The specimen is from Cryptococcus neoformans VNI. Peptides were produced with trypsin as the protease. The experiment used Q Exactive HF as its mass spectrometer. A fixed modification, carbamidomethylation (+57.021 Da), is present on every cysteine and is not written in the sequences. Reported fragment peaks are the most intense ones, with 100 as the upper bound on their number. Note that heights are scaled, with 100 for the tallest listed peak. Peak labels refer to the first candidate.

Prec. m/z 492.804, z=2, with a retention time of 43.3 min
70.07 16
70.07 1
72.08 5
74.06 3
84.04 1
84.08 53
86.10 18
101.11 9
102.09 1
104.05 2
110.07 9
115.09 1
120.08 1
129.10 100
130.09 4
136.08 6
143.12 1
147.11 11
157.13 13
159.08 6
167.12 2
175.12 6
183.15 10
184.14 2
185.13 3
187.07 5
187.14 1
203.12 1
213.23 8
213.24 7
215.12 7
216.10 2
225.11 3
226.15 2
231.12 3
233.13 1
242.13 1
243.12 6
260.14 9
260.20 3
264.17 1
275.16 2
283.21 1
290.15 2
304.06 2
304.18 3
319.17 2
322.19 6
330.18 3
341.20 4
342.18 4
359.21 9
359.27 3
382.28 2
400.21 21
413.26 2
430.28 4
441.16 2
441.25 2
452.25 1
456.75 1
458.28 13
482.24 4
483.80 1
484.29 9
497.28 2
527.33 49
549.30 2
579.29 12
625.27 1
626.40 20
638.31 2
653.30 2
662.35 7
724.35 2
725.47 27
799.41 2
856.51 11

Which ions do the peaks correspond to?
84.08  imm(K-NH3)
527.33  y5
725.47  y7
626.40  y6
86.10  imm(L/I)
70.07  imm(P)
458.28  b4
856.51  y8
101.11  a1
260.14  b2
359.21  b3
484.29  p-NH3++
175.12  y1
243.12  b2-NH3
72.08  imm(V)
430.28  a4
342.18  b3-NH3
341.20  b3-H2O
330.18  internal-MVV
104.05  imm(M)
441.25  b4-NH3
242.13  b2-H2O
264.17  y5++
483.80  p-H2O++

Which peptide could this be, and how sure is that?
#1 KMVVPAALR (prob. 99%)

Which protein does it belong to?
Large subunit ribosomal protein L13 (CNAG_06231, J9W0I6), residues 120 to 128.

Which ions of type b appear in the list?
b2, b3 and b4.

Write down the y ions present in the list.
y1, y5, y6, y7 and y8.